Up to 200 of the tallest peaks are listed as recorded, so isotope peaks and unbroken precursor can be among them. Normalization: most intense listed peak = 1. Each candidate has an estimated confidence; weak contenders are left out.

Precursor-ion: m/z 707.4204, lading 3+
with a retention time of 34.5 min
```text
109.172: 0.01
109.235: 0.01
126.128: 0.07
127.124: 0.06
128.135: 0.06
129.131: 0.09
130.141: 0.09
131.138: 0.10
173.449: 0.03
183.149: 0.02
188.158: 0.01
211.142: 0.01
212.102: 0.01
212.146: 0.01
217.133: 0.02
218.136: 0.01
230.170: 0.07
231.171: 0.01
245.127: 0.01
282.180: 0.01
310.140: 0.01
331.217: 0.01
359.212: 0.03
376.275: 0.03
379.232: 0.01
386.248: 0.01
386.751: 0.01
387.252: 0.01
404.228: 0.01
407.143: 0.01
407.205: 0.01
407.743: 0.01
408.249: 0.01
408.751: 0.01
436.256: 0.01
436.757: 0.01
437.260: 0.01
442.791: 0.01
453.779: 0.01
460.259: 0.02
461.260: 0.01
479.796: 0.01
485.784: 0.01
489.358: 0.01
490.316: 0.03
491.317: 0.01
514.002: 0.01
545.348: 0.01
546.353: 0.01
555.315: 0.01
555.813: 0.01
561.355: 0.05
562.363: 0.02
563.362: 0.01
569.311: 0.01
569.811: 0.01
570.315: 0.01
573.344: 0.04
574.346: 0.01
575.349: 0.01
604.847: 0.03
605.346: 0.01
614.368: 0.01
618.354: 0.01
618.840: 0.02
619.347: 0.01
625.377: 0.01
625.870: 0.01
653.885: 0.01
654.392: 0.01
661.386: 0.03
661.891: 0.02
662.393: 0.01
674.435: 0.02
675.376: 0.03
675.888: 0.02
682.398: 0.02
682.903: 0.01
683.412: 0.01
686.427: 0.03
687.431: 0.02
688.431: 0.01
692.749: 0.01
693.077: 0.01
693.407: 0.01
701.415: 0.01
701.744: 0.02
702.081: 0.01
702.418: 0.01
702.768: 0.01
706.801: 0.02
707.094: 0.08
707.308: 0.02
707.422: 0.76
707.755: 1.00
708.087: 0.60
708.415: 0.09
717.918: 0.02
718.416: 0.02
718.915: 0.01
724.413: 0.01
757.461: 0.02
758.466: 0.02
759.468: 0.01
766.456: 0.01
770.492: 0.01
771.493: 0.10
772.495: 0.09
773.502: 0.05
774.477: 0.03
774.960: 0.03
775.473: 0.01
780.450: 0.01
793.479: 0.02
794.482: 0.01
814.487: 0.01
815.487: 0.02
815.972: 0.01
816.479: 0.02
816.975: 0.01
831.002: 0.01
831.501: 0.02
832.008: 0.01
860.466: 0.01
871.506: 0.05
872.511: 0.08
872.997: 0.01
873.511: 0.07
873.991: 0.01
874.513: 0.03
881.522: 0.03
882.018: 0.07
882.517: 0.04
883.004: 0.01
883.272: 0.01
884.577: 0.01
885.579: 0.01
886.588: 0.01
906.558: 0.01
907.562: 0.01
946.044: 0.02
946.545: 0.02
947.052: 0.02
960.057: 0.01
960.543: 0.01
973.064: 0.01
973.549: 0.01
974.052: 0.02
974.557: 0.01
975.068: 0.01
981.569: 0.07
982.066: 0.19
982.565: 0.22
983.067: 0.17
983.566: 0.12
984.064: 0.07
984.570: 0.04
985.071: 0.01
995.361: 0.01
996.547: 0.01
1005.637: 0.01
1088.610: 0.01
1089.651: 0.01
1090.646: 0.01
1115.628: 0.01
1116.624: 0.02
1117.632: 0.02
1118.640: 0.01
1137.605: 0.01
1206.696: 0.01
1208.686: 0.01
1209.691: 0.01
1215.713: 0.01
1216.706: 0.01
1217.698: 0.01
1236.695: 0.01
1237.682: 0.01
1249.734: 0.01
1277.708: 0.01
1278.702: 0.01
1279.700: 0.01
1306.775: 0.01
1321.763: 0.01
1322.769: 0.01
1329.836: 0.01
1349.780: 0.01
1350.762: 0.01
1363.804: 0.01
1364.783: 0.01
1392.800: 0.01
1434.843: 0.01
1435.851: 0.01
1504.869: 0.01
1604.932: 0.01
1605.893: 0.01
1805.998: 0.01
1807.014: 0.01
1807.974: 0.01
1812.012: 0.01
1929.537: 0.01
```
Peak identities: no ion series assigned
Peptide candidates: not identified
Measured neutral mass: 2119.239 Da

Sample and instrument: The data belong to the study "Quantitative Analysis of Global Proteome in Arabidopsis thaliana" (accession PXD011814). The sample is from Arabidopsis thaliana. Sample details: material: seedling. Cleavage enzyme: trypsin. Note that the data were acquired on Q Exactive with HCD fragmentation.